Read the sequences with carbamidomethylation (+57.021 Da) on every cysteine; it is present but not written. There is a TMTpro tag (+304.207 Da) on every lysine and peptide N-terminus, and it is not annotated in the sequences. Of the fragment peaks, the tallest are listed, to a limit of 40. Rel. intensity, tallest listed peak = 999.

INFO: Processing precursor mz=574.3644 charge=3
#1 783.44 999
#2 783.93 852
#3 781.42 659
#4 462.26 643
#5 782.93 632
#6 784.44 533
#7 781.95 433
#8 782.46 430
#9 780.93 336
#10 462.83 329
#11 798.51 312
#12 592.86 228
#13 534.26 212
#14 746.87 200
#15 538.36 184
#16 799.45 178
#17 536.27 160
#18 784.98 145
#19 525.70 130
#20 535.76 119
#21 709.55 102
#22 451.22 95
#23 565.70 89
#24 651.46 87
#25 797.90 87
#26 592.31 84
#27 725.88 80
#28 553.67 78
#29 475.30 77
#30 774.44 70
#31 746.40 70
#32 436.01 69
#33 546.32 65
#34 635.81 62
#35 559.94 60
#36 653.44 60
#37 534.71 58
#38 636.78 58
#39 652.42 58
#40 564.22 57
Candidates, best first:
#1 AKDFLSK	confident, 98%
Mods: only the fixed ones
Elemental formula: C61[13C]21H136N12[15N]6O20
Mass error: +0.5 ppm
Bonds covered: 4 of 6
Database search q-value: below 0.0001
Measured neutral mass: 1720.071 Da
Residues whose order the peaks leave open: A1-D3
Annotated peaks: 451.22 is y(1)+, 462.26 is b(3)++, 536.27 is b(4)++, 538.36 is y(2)+, 592.86 is b(5)++, 635.81 is b(6)++, 651.46 is y(3)+, 798.51 is y(4)+, 799.45 is y(4)+ iso1

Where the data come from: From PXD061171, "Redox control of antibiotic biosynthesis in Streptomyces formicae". The analysed material came from Streptomyces formicae. Conditions of this sample: material: whole-cell biomass; medium: SFM agar; time: 5 days growth. The digest was prepared with trypsin. Instrument and fragmentation method: Orbitrap Eclipse, CID. Fragment masses are of low resolution, good to about 0.5 m/z.